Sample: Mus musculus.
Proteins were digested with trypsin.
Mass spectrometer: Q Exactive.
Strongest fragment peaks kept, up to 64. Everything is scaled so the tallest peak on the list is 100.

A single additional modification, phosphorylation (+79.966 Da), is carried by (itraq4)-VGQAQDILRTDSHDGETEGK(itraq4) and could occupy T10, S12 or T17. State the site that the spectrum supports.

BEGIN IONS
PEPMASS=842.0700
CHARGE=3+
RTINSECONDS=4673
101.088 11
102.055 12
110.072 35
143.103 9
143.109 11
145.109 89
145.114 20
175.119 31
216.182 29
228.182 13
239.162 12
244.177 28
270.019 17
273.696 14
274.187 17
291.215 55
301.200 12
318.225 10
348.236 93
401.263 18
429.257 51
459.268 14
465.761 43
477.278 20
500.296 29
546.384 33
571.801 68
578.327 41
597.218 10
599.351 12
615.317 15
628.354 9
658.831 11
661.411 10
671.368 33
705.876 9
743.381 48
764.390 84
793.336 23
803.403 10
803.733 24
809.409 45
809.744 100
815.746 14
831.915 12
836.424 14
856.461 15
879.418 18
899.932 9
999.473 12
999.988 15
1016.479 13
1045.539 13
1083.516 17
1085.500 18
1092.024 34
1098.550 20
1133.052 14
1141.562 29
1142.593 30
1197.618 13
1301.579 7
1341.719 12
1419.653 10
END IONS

S12 bears the modification, and the peptide is (itraq4)-VGQAQDILRTDS(ph)HDGETEGK(itraq4). There is a fit between b11++ at 671.368 and b11 at 1341.719 and S12, and none between b11++ at 671.368 and b11 at 1341.719 and T10. S12 fits y4 at 578.327, y6 at 764.390 and y7 at 879.418; the alternative, T17, fails to.

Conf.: 99%
What each peak is: {"291.215": "y1", "348.236": "y2", "477.278": "y3", "578.327": "y4", "764.390": "y6", "879.418": "y7", "1016.479": "y8", "244.177": "b1", "301.200": "b2", "429.257": "b3", "500.296": "b4", "628.354": "b5", "743.381": "b6", "856.461": "b7", "1341.719": "b11", "671.368": "b11++", "274.187": "y1-NH3", "459.268": "y3-H2O", "1085.500": "y9-H3PO4", "1301.579": "y11-H3PO4", "899.932": "y15-H3PO4++", "1092.024": "y19-H3PO4++", "705.876": "b12-H3PO4++", "831.915": "b14-H3PO4++", "216.182": "a1", "401.263": "a3", "809.409": "p-H3PO4+++", "102.055": "immonium E", "110.072": "immonium H", "145.109": "intact tag", "809.744": "p-H3PO4+++ M+1"}